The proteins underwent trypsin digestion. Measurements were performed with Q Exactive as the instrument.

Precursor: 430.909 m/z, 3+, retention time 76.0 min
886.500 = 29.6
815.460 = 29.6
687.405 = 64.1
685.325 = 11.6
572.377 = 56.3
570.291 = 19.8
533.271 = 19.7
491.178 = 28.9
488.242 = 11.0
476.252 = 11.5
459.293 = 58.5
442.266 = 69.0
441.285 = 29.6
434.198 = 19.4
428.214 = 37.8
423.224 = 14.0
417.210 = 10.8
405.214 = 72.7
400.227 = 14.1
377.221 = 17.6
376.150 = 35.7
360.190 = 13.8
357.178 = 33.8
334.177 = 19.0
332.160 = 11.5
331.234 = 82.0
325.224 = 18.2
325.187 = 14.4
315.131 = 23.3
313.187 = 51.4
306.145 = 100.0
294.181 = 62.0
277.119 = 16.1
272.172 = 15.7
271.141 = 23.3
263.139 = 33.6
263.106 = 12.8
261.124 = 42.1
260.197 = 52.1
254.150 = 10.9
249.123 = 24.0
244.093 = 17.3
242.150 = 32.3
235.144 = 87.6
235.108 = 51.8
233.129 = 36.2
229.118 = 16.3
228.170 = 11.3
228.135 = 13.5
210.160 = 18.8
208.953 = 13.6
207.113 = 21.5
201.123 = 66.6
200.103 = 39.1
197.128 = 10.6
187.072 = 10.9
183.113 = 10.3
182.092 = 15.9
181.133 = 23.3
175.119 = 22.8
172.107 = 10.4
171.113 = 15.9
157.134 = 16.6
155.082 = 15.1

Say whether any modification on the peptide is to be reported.
None to report.

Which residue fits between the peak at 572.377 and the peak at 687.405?
The observed gap, 115.028, agrees with the residue mass of aspartate (D), 115.027.

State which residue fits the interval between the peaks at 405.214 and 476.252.
The gap comes to 71.038. The residue that fits is alanine (A), residue mass 71.037.

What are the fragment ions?
260.197 [y2]; 331.234 [y3]; 459.293 [y4]; 572.377 [y5]; 687.405 [y6]; 815.460 [y8]; 886.500 [y9]; 306.145 [b3]; 405.214 [b4]; 476.252 [b5]; 533.271 [b6]; 441.285 [y4-H2O]; 442.266 [y4-NH3]; 377.221 [a4]; 200.103 [internal AGA]; 228.135 [internal VAG]; 244.093 [internal GAD]; 313.187 [internal LQA]; 315.131 [internal AGAD]; 334.177 [internal AYV]; 357.178 [internal DLQ]; 428.214 [internal ADLQ]

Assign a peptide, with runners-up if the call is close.
AAYVAGADLQALK
Probability: 99%

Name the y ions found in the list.
y2, y3, y4, y5, y6, y8 and y9.

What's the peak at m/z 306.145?
m/z 306.145 is assigned as b3, that is, the first 3 residues (AAY), charge 1+.

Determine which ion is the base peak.
The peak at m/z 306.145 comes from b3, that is, the first 3 residues (AAY), charge 1+.

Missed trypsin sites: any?
No.